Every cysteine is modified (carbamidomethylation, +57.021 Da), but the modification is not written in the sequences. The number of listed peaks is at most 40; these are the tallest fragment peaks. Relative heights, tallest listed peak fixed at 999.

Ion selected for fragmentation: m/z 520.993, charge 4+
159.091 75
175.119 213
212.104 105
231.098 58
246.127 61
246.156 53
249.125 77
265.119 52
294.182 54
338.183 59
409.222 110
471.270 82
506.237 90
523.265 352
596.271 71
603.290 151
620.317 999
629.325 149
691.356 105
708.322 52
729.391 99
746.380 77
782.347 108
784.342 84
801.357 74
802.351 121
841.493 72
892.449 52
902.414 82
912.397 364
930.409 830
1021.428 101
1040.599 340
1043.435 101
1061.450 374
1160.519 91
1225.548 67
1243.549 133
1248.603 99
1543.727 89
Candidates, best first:
1. ESHPHDVQMVTEAPNYAR (confident, 99%)
Modified residues: none
Intensity explained: 70%
Order not shown by the fragments: E1-V7, T11-E12
Assignments:
- y1, 175.119
- y2, 246.156
- y3, 409.222
- y4, 523.265
- y5, 620.317
- y6, 691.356
- b7, 802.351
- b8, 930.409
- b9, 1061.450
- b10, 1160.519
- y4-NH3, 506.237
- y5-NH3, 603.290
- b7-H2O, 784.342
- b8-H2O, 912.397
- b9-H2O, 1043.435
- b11-H2O, 1243.549
- a8, 902.414
- int. PN, 212.104
- int. TE, 231.098

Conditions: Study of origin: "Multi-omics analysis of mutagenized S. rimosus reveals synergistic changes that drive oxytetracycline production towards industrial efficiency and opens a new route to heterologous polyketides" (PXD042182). Material from Streptomyces rimosus subsp. rimosus was analysed. Conditions of this sample: material: cells. Proteolysis was carried out with trypsin. Mass spectrometer: Q Exactive HF. The peak lists were processed by MaxQuant, which moves fragments of known charge to their 1+ m/z.